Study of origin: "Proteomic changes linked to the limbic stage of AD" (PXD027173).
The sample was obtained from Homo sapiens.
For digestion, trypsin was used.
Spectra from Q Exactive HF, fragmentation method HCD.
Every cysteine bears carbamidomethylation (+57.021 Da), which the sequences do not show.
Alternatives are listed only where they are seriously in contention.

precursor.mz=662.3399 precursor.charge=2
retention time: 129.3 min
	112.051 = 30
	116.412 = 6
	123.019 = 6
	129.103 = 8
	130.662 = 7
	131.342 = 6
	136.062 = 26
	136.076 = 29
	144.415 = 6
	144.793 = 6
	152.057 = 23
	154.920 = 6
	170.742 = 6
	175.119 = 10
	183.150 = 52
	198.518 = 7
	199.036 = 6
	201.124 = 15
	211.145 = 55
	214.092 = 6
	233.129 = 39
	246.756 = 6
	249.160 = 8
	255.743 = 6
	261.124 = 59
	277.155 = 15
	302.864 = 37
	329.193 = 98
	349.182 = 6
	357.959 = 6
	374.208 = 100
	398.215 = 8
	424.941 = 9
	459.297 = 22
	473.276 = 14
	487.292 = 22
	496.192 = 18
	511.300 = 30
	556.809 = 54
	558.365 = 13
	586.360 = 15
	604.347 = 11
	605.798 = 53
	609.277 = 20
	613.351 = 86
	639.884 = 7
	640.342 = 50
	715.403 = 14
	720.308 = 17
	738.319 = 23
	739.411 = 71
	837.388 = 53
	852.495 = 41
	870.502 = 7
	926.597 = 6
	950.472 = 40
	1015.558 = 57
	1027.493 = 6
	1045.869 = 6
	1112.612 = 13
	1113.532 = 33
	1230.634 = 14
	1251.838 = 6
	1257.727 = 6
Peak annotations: Y immonium = 136.076, y1 = 175.119, a2 = 183.150, b2 = 211.145, internal-PY-CO = 233.129, internal-YL-CO = 249.160, internal-PY = 261.124, internal-YL = 277.155, y3 = 329.193, b3 = 374.208, y4-H3PO4 = 398.215, a4 = 459.297, internal-PYLV = 473.276, b4 = 487.292, y4 = 496.192, y5-H3PO4 = 511.300, y10-H3PO4++ = 556.809, a5 = 558.365, b5 = 586.360, y10++ = 605.798, y5 = 609.277, prec-H3PO4++ = 613.351, y6-H3PO4 = 640.342, b6 = 715.403, y6-H2O = 720.308, y6 = 738.319, y7-H3PO4 = 739.411, y7 = 837.388, y8-H3PO4 = 852.495, y8 = 950.472, y9-H3PO4 = 1015.558, y10-H3PO4 = 1112.612, y9 = 1113.532
Hits: {"LPYLVELS[Phospho]PGR": "99%"}
Mods: phosphorylation on S8 | Theoretical neutral mass: 1322.6636 Da | Explained intensity: 80% | Cleavages seen: 9 of 10 | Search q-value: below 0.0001 | Species: Homo sapiens | Measured neutral mass: 1322.665 Da | Residues the ladder does not order: P9-G10